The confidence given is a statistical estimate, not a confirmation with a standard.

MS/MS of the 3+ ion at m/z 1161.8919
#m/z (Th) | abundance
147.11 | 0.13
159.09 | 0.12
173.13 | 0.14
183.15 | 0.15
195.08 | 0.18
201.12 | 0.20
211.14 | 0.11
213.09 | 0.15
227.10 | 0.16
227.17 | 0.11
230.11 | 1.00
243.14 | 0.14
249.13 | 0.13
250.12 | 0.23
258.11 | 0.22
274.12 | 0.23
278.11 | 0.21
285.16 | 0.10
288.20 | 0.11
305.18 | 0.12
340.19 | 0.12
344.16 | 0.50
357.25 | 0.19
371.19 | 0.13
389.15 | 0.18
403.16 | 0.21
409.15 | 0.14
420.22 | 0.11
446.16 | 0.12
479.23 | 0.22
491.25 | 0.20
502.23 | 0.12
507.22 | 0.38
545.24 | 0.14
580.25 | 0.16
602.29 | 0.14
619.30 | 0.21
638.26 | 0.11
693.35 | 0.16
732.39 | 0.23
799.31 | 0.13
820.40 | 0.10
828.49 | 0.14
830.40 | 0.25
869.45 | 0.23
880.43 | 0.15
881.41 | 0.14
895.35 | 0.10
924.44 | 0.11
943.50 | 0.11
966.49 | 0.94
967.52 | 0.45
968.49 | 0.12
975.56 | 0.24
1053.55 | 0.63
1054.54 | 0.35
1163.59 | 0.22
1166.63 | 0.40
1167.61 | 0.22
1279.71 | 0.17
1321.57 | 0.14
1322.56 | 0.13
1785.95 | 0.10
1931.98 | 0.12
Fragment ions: 147.11 (y1), 173.13 (LS-28 internal), 201.12 (LS internal), 213.09 (b2-17), 227.17 (LL internal), 230.11 (b2), 250.12 (NY-28 internal), 258.11 (QE internal), 278.11 (NY internal), 285.16 (NAV internal), 305.18 (y3), 344.16 (b3), 371.19 (QEL internal), 389.15 (MQE internal), 409.15 (NYM internal), 491.25 (y5), 502.23 (MQEL internal), 507.22 (b4), 619.30 (y6), 638.26 (b5), 732.39 (y7), 869.45 (y8), 895.35 (b7), 966.49 (y9), 1053.55 (y10), 1166.63 (y11), 1279.71 (y12), 1931.98 (y17)
Leading candidate: TQNYMQELMENAVFTFEQLLSPHLQGEASK
Conf.: 99%
Modifications: none | Explained intensity: 55% | Cleavages seen: 16 of 29 | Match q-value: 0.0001 | Source protein: Protein Niban 1 (NIBAN1, Q9BZQ8) | Location: 439-468 | Taxon: Homo sapiens | Observed mass: 3482.654 Da | Residues whose order the peaks leave open: T1-Q2, Q6-E7, L8-V13, F14-Q18, G26-E27, A28-S29

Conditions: The sample is from Homo sapiens. The study compares the proteome of whole ejaculate with the proteomes of seminal plasma and spermatozoa separated from the same ejaculate. The aim is to judge whether ejaculate can serve as a simple specimen for protein markers of male fertility. Semen came from three healthy normozoospermic fertile donors; each fraction was measured by label-free shotgun proteomics with technical replicate injections. Sample conditions: material: seminal plasma; clinical group: healthy normozoospermic fertile. Digest: trypsin. Instrument used: Q Exactive HF.